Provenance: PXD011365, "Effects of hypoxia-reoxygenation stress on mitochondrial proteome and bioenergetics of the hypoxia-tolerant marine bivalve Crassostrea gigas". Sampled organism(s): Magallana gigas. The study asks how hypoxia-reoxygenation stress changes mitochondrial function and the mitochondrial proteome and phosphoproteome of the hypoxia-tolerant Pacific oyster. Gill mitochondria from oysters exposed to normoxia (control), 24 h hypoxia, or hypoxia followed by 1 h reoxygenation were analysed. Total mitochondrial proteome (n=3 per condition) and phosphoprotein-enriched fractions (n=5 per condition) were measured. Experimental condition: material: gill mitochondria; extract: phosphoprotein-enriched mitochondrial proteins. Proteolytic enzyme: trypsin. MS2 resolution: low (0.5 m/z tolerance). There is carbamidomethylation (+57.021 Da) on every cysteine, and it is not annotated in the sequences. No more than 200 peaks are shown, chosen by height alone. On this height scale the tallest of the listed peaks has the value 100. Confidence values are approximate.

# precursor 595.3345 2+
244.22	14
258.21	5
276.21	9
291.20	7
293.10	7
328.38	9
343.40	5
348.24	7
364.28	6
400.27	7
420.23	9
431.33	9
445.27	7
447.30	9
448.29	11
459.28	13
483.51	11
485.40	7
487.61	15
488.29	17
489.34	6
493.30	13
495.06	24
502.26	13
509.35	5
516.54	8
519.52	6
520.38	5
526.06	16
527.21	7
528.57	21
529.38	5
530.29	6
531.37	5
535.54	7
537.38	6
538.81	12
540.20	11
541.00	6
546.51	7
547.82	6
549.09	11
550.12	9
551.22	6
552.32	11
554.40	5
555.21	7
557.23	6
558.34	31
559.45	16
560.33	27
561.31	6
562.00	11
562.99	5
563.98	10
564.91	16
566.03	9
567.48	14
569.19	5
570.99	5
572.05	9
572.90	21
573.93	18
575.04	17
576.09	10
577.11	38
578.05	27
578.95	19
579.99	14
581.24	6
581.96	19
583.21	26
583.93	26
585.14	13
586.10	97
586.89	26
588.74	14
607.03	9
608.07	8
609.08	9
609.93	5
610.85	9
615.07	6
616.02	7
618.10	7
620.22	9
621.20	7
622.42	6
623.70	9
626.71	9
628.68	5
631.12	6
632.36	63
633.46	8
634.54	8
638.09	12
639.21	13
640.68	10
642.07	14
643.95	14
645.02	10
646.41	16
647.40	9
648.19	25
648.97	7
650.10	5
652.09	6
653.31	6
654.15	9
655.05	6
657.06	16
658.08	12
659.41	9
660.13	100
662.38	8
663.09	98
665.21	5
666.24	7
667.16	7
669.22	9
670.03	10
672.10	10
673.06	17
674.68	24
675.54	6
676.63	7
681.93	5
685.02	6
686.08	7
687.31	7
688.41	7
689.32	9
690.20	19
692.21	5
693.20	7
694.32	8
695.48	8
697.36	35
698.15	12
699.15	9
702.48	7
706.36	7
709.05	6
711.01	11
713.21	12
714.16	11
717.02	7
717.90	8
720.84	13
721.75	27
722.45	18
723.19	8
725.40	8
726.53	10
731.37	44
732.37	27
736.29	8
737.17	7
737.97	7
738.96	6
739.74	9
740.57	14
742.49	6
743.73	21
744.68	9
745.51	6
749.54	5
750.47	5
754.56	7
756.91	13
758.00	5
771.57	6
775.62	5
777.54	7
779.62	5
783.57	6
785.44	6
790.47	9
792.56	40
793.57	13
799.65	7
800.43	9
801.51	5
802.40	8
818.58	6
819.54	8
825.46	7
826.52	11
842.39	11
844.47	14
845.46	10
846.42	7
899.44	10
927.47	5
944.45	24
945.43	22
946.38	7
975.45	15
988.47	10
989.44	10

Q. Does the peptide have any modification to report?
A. No, none.

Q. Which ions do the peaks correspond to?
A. 291.20 = y3, 348.24 = y4, 431.33 = a4, 447.30 = y5, 459.28 = b4, 558.34 = b5, 586.10 = parent-H2O++, 632.36 = y7, 633.46 = y7 M+1, 725.40 = b7-H2O, 731.37 = y8, 732.37 = y8 M+1, 825.46 = b8-NH3, 842.39 = b8, 844.47 = y9, 899.44 = b9, 975.45 = y10

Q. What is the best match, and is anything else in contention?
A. LTMIVGQVGSGK
Confidence: firm, 99%

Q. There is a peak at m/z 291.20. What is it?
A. m/z 291.20: y3, the last 3 residues (SGK), charge 1+.